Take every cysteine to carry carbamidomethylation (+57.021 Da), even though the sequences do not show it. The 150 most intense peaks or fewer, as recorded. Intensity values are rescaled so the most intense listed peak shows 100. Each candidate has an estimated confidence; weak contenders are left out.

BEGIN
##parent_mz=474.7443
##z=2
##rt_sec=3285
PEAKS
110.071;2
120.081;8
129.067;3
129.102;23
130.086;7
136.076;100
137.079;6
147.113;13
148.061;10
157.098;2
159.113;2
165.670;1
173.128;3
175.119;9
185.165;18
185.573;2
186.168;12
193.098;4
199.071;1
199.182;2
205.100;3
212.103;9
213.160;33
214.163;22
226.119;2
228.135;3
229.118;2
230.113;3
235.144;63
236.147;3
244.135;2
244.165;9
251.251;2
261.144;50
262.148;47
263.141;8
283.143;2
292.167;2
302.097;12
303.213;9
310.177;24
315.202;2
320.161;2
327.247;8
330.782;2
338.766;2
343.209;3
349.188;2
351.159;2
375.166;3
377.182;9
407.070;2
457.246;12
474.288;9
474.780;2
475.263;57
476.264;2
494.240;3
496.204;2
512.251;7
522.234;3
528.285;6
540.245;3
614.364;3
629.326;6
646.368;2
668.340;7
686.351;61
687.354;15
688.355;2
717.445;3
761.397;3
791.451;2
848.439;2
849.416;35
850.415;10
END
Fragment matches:
147.113 y1+
310.177 y2+
457.246 y3+
528.285 y4+
629.326 y5+
686.351 y6+
849.416 y7+
263.141 b2+
320.161 b3+
129.102 y1-H2O+
130.086 y1-NH3+
668.340 y6-H2O+
235.144 a2+
292.167 a3+
212.103 GTA-H2O internal
230.113 GTA internal
377.182 GTAF internal
120.081 imm. F
136.076 imm. Y
137.079 imm. Y isotope
236.147 a2+ isotope
687.354 y6+ isotope
688.355 y6+ 2nd isotope
850.415 y7+ isotope
Possible sequences:
1) VYGTAFYK (secure)
Chemical formula: C47H65N9O12
Precursor error: -1.3 ppm
Matched intensity: 52%
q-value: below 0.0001
Source protein: Threonine--tRNA ligase (thrS, A0A3Q8C9X4)
Position in protein: 216-223
Organism: Liquorilactobacillus hordei
Measured neutral mass: 947.474 Da
Residues the ladder does not order: none

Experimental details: Sample conditions: organism: Liquorilactobacillus hordei; strain: TMW 1.1822; material: whole culture cells; treatment: none (single culture); time: 10 hour; medium: water kefir medium. The proteins underwent trypsin digestion. Note that the data were acquired on Q Exactive HF with HCD fragmentation.